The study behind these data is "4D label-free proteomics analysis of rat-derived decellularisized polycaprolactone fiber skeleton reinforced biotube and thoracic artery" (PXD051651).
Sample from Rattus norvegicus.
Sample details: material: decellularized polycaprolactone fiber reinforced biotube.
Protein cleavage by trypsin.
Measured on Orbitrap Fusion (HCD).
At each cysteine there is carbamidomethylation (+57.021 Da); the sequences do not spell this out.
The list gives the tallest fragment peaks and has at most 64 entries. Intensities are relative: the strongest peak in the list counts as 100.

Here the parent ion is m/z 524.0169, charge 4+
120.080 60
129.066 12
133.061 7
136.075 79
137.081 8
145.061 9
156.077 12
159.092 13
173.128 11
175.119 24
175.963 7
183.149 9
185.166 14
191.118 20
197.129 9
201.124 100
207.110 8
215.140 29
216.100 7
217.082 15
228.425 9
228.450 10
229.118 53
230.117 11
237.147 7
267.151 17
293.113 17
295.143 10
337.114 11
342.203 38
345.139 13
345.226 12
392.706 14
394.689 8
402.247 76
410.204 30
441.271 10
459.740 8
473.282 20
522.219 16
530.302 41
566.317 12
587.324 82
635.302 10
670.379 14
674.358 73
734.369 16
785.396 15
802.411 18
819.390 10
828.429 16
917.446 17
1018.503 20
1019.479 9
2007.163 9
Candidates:
1. DLLVTGAYEITDQSGGAGGLR (0.99)
Modifications: none
Molecular formula: C89H145N25O33
Error: -2.5 ppm
Bond coverage: 14 of 20
Protein: Transmembrane emp24 domain-containing protein 10 (Tmed10, Q63584)
Location: 51-71
Species: Rattus norvegicus
Observed mass: 2092.038 Da
Peak annotations:
129.066 → internal GA
136.075 → Imm-Y
137.081 → Imm-Y 13C
145.061 → internal SG
175.119 → y1
197.129 → internal IT-H2O
201.124 → a2
215.140 → internal IT
216.100 → internal QS
217.082 → internal TD
229.118 → b2
237.147 → y5^2
293.113 → internal YE
342.203 → b3
345.139 → internal TDQ
345.226 → y3
392.706 → y9-H2O^2
402.247 → y4
441.271 → b4
473.282 → y5
530.302 → y6
587.324 → y7
670.379 → b7
674.358 → y8
785.396 → y9-NH3
802.411 → y9
917.446 → y10
1018.503 → y11